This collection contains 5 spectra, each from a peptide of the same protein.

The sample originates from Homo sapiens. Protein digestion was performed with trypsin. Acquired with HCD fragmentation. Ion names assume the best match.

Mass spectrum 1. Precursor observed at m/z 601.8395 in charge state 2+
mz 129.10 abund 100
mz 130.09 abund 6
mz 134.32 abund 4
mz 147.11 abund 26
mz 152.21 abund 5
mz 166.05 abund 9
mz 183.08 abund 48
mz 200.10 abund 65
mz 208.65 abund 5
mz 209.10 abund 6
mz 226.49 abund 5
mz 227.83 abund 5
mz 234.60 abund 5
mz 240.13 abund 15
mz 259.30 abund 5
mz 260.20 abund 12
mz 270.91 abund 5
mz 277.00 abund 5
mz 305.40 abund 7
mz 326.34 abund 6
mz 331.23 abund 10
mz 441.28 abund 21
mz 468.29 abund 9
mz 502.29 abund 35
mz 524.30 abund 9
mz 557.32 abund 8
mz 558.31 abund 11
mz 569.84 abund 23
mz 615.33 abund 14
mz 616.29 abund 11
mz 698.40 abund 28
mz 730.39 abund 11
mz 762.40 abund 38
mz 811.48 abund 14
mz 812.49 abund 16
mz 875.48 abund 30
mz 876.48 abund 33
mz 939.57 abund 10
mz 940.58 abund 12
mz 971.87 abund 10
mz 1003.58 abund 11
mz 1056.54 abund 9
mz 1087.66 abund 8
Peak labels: 147.11: y1 +K, 260.20: y2 +L, 331.23: y3 +A, 468.29: y4 +H, 615.33: y5 +M[Oxidation], 762.40: y6 +F, 875.48: y7 +L, 1003.58: y8 +K, 502.29: y8^2, 200.10: b2 +AQ, 441.28: b4 +KL, 129.10: y1-18, 130.09: y1-17, 698.40: y6-64, 811.48: y7-64, 939.57: y8-64, 183.08: b2-17, 569.84: precursor-64^2, 209.10: internal HA, 876.48: y7 13C, 940.58: y8-64 13C
Putative peptide: AQKLFM[Oxidation]HALK [firm, 99%]

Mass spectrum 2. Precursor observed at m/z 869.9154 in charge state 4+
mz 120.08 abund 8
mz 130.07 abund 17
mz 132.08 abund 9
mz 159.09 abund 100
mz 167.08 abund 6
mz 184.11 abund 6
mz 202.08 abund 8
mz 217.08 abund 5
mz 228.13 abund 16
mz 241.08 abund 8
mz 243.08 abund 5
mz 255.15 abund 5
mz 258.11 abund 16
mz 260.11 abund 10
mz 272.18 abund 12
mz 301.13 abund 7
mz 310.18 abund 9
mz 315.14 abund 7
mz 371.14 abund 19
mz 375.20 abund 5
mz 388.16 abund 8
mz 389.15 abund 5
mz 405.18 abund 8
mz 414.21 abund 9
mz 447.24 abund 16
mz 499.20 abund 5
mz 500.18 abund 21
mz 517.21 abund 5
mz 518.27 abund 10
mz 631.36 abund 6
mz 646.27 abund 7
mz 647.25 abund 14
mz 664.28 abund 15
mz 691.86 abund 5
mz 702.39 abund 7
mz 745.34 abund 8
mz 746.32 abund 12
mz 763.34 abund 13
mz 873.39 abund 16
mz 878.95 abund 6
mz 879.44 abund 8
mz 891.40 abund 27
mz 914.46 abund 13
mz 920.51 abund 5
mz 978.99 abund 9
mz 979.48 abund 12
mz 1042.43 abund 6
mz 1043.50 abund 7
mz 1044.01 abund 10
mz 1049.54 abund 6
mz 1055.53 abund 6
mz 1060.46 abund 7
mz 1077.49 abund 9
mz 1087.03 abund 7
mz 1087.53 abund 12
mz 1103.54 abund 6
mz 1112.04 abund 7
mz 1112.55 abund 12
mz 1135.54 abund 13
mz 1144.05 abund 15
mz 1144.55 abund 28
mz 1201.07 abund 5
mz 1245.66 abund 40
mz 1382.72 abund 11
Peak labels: 310.18: y2 +YK, 447.24: y3 +H, 518.27: y4 +A, 631.36: y5 +L, 702.39: y6 +A, 920.51: y8 +FA, 1049.54: y9 +E, 1245.66: y11 +PV, 1382.72: y12 +H, 691.86: y12^2, 878.95: y15^2 +M[Oxidation]NL, 914.46: y16^2 +A, 978.99: y17^2 +E, 1043.50: y18^2 +E, 1087.03: y19^2 +S, 1144.05: y20^2 +N, 260.11: b2 +QM, 388.16: b3 +Q, 517.21: b4 +E, 664.28: b5 +F, 763.34: b6 +V, 891.40: b7 +Q, 1077.49: b8 +W, 1112.04: y20-64^2, 1135.54: y20-17^2, 243.08: b2-17, 371.14: b3-17, 499.20: b4-18, 500.18: b4-17, 646.27: b5-18, 647.25: b5-17, 745.34: b6-18, 746.32: b6-17, 873.39: b7-18, 1060.46: b8-17, 202.08: internal NS, 217.08: internal SE, 228.13: internal VQ, 258.11: internal QE, 301.13: internal HY, 375.20: internal FVQ, 389.15: internal MQE, 405.18: internal QEF, 414.21: internal VQW, 120.08: immonium F, 159.09: immonium W, 979.48: y17^2 13C, 1044.01: y18^2 13C, 1087.53: y19^2 13C, 1112.55: y20-64^2 13C, 1144.55: y20^2 13C
Putative peptide: QMQEFVQWLNSEEAM[Oxidation]NLHPVEFAALAHYK [firm, 99%]

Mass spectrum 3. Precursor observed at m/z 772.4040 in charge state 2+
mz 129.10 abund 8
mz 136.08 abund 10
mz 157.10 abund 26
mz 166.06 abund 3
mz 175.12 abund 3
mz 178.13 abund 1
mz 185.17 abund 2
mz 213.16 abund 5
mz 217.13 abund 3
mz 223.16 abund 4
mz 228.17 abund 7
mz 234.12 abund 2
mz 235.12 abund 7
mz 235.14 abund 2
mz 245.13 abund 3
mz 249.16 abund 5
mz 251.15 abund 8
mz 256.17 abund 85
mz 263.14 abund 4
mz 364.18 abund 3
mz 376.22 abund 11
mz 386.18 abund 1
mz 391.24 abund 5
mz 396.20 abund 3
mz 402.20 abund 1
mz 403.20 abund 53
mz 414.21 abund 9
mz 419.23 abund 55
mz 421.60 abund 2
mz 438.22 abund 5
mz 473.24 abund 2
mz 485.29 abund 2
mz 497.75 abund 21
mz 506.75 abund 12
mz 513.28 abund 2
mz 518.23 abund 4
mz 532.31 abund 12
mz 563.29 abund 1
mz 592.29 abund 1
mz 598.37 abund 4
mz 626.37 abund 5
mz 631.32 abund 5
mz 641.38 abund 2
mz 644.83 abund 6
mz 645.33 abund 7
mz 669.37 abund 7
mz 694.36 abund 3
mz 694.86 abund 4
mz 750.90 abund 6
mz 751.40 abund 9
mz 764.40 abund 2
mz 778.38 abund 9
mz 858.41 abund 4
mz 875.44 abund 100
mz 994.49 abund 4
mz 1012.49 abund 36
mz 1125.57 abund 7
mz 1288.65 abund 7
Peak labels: 175.12: y1 +R, 403.20: y4 +GNG, 518.23: y5 +D, 631.32: y6 +I, 778.38: y7 +F, 875.44: y8 +P, 438.22: y8^2, 1012.49: y9 +H, 506.75: y9^2, 1125.57: y10 +I, 563.29: y10^2, 1288.65: y11 +Y, 644.83: y11^2, 694.36: y12^2 +V, 157.10: b1 +[Carbamyl]-L, 256.17: b2 +V, 419.23: b3 +Y, 532.31: b4 +I, 669.37: b5 +H, 386.18: y4-17, 858.41: y8-17, 994.49: y9-18, 497.75: y9-18^2, 129.10: a1, 228.17: a2, 391.24: a3, 641.38: a5, 217.13: internal PF-28, 223.16: internal IH-28, 235.12: internal HP, 235.14: internal VY-28, 245.13: internal PF, 251.15: internal IH, 263.14: internal VY, 376.22: internal VYI, 414.21: internal YIH, 473.24: internal PFID, 513.28: internal VYIH, 136.08: immonium Y, 645.33: y11^2 13C, 694.86: y12^2 13C
Putative peptide: [Carbamyl]-LVYIHPFIDGNGR [firm, 99%]

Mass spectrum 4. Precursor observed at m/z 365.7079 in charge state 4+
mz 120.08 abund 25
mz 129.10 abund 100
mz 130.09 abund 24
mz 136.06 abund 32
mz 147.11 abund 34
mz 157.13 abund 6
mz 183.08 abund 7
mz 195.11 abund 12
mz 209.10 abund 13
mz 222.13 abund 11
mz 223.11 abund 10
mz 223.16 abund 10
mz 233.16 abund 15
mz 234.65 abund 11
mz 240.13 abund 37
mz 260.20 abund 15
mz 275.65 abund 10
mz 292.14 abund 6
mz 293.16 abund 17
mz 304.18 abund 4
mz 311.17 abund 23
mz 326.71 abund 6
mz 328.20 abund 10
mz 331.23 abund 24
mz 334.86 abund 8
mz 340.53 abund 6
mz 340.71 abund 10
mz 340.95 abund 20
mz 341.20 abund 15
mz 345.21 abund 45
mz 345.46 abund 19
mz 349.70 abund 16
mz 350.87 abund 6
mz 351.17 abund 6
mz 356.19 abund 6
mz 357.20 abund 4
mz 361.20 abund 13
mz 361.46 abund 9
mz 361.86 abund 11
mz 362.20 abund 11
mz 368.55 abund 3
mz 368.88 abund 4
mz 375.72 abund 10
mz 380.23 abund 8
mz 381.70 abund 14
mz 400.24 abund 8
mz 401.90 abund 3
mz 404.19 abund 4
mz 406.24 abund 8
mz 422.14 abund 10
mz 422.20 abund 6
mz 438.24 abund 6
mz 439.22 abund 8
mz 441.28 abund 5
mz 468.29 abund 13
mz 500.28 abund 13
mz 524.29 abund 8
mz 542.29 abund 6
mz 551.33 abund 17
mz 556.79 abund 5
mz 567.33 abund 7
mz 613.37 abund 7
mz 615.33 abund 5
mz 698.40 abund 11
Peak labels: 147.11: y1 +K, 260.20: y2 +L, 331.23: y3 +A, 468.29: y4 +H, 234.65: y4^2, 615.33: y5 +M[Oxidation], 381.70: y6^2 +F, 438.24: y7^2 +L, 129.10: y1-18, 130.09: y1-17, 551.33: y5-64, 698.40: y6-64, 349.70: y6-64^2, 406.24: y7-64^2, 240.13: b2-18, 311.17: b3-18, 567.33: b5-18, 340.71: b6-18^2, 341.20: b6-17^2, 361.20: precursor-18^4, 328.20: internal KAQ, 441.28: internal AQKL, 120.08: immonium F, 361.46: precursor-18^4 13C
Putative peptide: EKAQKLFM[Oxidation]HALK [firm, 99%]

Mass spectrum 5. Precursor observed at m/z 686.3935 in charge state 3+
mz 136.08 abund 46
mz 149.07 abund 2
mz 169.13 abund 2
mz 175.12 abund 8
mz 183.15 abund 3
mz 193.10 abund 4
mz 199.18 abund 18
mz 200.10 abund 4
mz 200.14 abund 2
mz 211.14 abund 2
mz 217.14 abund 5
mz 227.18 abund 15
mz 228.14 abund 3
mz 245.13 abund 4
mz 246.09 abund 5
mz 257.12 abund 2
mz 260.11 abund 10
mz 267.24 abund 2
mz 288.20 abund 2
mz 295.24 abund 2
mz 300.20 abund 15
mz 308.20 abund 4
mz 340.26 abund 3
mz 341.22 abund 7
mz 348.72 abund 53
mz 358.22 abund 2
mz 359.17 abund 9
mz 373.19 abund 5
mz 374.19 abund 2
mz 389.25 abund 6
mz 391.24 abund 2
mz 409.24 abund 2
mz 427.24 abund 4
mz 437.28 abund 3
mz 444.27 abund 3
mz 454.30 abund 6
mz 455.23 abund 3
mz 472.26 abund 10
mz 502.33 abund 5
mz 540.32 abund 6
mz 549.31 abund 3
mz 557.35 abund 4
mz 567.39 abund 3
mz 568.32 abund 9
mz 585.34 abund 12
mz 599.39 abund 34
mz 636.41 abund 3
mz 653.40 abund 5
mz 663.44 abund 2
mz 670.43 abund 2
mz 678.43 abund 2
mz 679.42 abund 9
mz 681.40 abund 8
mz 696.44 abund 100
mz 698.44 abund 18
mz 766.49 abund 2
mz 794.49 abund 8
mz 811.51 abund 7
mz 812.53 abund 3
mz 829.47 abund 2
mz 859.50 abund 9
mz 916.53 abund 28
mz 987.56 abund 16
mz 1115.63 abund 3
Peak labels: 175.12: y1 +R, 288.20: y2 +I, 389.25: y3 +T, 502.33: y4 +I, 599.39: y5 +P, 300.20: y5^2, 696.44: y6 +P, 348.72: y6^2, 859.50: y7 +Y, 916.53: y8 +G, 987.56: y9 +A, 1115.63: y10 +Q, 227.18: b2 +LL, 358.22: b3 +M, 472.26: b4 +N, 585.34: b5 +L, 811.51: b7 +IL, 678.43: y6-18, 679.42: y6-17, 549.31: y10-18^2, 455.23: b4-17, 568.32: b5-17, 681.40: b6-17, 794.49: b7-17, 199.18: a2, 557.35: a5, 183.15: internal PI-28, 200.10: internal QA, 200.14: internal NL-28, 211.14: internal PI, 217.14: internal LM-28, 228.14: internal NL, 245.13: internal LM, 246.09: internal MN, 257.12: internal QAG, 260.11: internal MQ, 308.20: internal PPI, 340.26: internal LIL, 341.22: internal NLI, 359.17: internal LMN, 373.19: internal LMQ, 409.24: internal PPIT, 454.30: internal NLIL, 136.08: immonium Y
Putative peptide: LLMNLILMQAGYPPITIR [firm, 99%]

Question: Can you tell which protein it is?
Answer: Protein adenylyltransferase FICD (FICD, Q9BVA6).

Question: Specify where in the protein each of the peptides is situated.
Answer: EKAQKLFMHALK (123-134), AQKLFMHALK (125-134), QMQEFVQWLNSEEAMNLHPVEFAALAHYK (330-358), LVYIHPFIDGNGR (359-371), LLMNLILMQAGYPPITIR (375-392).

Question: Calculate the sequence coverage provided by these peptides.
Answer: Sequence coverage is 16% (72 of 458 residues).